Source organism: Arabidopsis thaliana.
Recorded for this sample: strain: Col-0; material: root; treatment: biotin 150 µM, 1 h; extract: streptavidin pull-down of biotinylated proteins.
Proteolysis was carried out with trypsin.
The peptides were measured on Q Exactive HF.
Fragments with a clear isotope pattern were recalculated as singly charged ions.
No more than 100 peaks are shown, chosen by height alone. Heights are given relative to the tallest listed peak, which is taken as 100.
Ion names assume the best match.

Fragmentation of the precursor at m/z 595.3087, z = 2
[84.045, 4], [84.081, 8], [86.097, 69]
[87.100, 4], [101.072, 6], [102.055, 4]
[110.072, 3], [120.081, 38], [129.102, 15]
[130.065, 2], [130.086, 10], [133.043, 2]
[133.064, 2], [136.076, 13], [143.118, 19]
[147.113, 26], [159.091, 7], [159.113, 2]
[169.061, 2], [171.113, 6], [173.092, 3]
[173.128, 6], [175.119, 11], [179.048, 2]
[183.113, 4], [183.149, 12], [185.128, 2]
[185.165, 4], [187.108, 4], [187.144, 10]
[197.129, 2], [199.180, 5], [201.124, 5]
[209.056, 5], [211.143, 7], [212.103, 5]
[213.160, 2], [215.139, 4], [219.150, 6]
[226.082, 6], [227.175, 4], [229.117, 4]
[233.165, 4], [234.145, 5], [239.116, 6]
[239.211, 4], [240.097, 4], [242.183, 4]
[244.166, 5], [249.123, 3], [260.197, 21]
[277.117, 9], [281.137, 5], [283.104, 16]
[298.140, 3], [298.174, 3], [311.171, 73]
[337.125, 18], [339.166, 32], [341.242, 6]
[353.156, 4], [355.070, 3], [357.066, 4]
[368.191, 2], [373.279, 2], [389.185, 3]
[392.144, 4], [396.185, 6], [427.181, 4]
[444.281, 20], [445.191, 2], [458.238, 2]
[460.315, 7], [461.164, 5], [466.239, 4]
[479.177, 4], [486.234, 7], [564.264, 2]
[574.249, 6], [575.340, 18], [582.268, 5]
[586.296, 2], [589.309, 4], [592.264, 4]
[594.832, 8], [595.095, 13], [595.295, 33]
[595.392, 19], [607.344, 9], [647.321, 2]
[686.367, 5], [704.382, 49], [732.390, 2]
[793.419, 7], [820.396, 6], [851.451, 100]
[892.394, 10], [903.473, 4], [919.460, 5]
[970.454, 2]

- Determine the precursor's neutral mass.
  With 1.00728 as the proton mass, (m/z − 1.00728) × 2 = 1188.603 Da.

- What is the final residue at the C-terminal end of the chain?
  It is lysine (K).

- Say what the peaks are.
  a1	84.045
immonium K-NH3	84.081
immonium L/I	86.097
immonium L/I 13C	87.100
immonium Q	101.072
immonium E	102.055
immonium F	120.081
y1-H2O	129.102
y1-NH3	130.086
internal AV-CO	143.118
y1	147.113
b2	169.061
internal AV	171.113
internal SI-CO	173.128
internal SI-H2O	183.113
internal IL-CO	199.180
internal SI	201.124
a3	212.103
internal IL	227.175
b3	240.097
internal FE-CO	249.123
y2	260.197
internal FE	277.117
a4	311.171
b4	339.166
y3	373.279
internal FED	392.144
internal EDSI	445.191
a5	458.238
y4	460.315
internal FEDS	479.177
b5	486.234
y5	575.340
y6-H2O	686.367
y6	704.382
y7	851.451

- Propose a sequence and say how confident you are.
  (-17.03)-QGAVFEDSILK, firm